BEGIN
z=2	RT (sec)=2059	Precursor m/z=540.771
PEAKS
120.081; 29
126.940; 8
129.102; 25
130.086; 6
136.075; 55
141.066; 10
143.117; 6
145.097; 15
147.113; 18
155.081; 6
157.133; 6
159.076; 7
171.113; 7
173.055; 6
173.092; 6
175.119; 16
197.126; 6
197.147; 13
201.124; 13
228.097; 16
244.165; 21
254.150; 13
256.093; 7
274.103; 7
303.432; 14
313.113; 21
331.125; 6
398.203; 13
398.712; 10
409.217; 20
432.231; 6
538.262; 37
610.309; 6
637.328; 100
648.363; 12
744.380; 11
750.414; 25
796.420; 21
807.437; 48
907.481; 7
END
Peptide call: DGTGIVEFSR
Confidence in the match: confident
Explained intensity: 52%; Bonds covered: 7 of 9; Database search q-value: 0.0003; Taxon: Stylophora pistillata; Order not fixed by the main ion series: D1-G2, F8-S9
Identified fragments:
- imm F, 120.081
- int GT-H2O, 141.066
- int GI-CO, 143.117
- int GT, 159.076
- int GI, 171.113
- b2, 173.055
- y1, 175.119
- b3-H2O, 256.093
- b3, 274.103
- b4-H2O, 313.113
- b4, 331.125
- y3, 409.217
- y4, 538.262
- y5, 637.328
- y6, 750.414
- y7, 807.437

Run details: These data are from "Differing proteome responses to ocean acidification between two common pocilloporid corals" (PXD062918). Species of origin: Stylophora pistillata. Conditions of this sample: material: whole body tissue; treatment: seawater pCO2 ~940 ppm; time: 62 days; medium: seawater at 28 C; method: Q Exactive HF, label-free. Enzyme used for proteolysis: trypsin. Method used for fragmentation: HCD.